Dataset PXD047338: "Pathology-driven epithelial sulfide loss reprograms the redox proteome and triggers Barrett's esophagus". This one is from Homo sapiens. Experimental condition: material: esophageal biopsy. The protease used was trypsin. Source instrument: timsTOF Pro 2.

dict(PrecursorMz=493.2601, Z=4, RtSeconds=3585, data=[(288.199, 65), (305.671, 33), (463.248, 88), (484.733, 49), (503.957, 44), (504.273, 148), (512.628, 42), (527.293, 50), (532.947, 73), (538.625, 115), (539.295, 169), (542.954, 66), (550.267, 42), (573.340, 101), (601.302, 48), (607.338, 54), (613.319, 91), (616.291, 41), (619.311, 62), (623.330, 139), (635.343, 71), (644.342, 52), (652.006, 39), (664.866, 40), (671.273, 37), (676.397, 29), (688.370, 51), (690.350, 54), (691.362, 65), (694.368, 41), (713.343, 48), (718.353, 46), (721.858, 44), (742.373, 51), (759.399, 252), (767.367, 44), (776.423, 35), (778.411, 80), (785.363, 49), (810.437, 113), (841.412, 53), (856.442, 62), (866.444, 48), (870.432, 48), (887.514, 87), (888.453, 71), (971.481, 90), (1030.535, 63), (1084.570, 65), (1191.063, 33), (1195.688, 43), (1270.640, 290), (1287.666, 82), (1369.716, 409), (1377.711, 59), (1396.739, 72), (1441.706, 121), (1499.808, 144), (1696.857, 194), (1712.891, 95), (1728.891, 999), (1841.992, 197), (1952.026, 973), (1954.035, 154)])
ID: QLDNIVGERGRLDSELR
Reliability: confident
Elemental formula: C81H140N28O29; Calculated mass: 1969.0341 Da; Intensity explained: 39%; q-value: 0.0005; Taxon: Homo sapiens; Observed mass: 1969.011 Da
Matched peaks: 288.20 is y2 | 504.27 is y4 | 619.31 is y5 | 1287.67 is y11 | 644.34 is y11++ | 1499.81 is y13 | 538.63 is y14+++ | 1728.89 is y15 | 1841.99 is y16 | 601.30 is y5-H2O | 1084.57 is y9-NH3 | 1270.64 is y11-NH3 | 635.34 is y11-H2O++ | 1369.72 is y12-NH3 | 856.44 is y15-NH3++